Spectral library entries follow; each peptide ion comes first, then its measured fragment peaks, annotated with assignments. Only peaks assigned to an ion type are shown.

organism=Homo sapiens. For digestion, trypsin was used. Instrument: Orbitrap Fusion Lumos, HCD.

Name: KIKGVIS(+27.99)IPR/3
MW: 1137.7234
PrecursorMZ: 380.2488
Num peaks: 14
175.119 73 y_1+
255.145 201 y_2-NH3+
272.172 315 y_2+
299.854 57 y_8+++
370.282 137 b_3+
374.573 89 prec-NH3+++
385.256 139 y_3+
398.276 78 int. IKGV
482.272 126 y_4-H2O+
500.284 999 y_4+
509.345 120 b_5-NH3+
526.371 171 b_5+
613.365 132 y_5+
769.458 126 y_7+
Probability correct: 90%

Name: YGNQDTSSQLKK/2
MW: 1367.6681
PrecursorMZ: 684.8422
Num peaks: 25
129.102 309 y_1-H2O+
130.086 140 y_1-NH3+
136.075 419 Y immonium
147.112 340 y_1+
221.092 157 b_2+
243.109 115 int. NQ
275.207 285 y_2+
335.136 319 b_3+
388.291 221 y_3+
463.194 168 b_4+
566.286 152 y_10-NH3++
574.799 410 y_10++
578.220 169 b_5+
594.797 139 y_11-NH3++
603.310 509 y_11++
603.380 125 y_5+
675.838 191 prec-H2O++
676.331 999 prec-NH3++
690.413 217 y_6+
791.462 640 y_7+
906.490 858 y_8+
1017.522 128 y_9-NH3+
1034.549 438 y_9+
1077.449 139 b_10-NH3+
1094.475 140 b_10+
Probability correct: 99%

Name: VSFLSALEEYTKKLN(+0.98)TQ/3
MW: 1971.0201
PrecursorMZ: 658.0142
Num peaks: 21
159.113 265 a_2+
187.108 311 b_2+
233.165 160 int. FL-CO
248.124 415 y_2+
261.160 67 int. FL
316.166 327 b_3-H2O+
334.176 112 b_3+
363.152 69 y_3+
595.982 67 y_15+++
627.814 62 y_10++
684.358 93 y_11++
719.878 123 y_12++
754.388 60 y_13-H2O++
763.393 999 y_13++
819.935 615 y_14++
893.470 657 y_15++
893.970 786 y_15++ iso1
928.478 95 y_16-NH3++
936.986 614 y_16++
996.541 91 y_8+
1254.629 132 y_10+
Probability correct: 98%

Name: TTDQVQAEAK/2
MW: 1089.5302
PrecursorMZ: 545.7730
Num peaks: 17
129.102 72 y_1-H2O+
130.086 161 y_1-NH3+
175.107 316 a_2+
185.092 120 b_2-H2O+
200.102 87 int. QA
200.139 75 y_2-H2O+
203.102 318 b_2+
218.149 138 y_2+
244.092 125 int. DQ
318.131 102 b_3+
418.230 110 y_4+
528.277 454 y_5-H2O+
529.260 809 y_5-NH3+
645.355 222 y_6+
756.393 97 y_7-NH3+
773.416 156 y_7+
888.440 999 y_8+
Probability correct: 99%